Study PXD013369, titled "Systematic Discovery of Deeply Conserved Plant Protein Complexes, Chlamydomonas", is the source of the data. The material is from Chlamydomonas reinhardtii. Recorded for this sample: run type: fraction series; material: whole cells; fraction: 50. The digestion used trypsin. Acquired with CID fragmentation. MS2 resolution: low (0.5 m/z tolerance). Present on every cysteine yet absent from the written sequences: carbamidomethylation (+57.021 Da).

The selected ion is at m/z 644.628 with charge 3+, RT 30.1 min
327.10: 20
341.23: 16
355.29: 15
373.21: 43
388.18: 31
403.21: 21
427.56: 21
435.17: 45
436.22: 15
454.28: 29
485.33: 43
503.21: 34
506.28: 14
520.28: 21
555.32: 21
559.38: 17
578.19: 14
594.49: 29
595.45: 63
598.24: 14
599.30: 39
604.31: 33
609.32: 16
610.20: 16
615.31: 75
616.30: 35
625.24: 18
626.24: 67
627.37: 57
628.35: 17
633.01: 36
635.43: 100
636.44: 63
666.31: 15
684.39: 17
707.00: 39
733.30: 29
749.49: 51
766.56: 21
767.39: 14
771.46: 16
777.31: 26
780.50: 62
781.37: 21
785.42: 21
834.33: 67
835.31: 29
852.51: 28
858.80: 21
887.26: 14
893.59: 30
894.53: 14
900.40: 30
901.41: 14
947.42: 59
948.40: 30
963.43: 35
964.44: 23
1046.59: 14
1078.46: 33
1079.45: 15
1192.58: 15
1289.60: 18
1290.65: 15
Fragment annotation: 373.21 y3+ +PEK, 520.28 y4+ +F, 777.31 y6+ +EQ, 963.43 y7+ +W, 1078.46 y8+ +D, 1192.58 y9+ +N, 1289.60 y10+ +P, 749.49 y12++ +AH, 435.17 b3+ +YRD, 506.28 b4+ +A, 427.56 b7++ +HPN, 485.33 b8++ +D, 578.19 b9++ +W, 707.00 b11++ +EQ, 780.50 b12++ +F, 893.59 b14++ +PE, 625.24 b5-H2O+, 771.46 b12-H2O++, 436.22 b3+ iso1, 964.44 y7+ iso1, 1079.45 y8+ iso1, 1290.65 y10+ iso1
Candidates, best first: {"YRDAHPNDWEQFPEK": "99%"}
Modifications: none
Calculated mass: 1930.8598 Da
Backbone bonds with an ion: 10 of 14
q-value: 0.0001
Precursor neutral mass: 1930.862 Da
Order taken from the database: Y1-D3, E10-Q11, P13-E14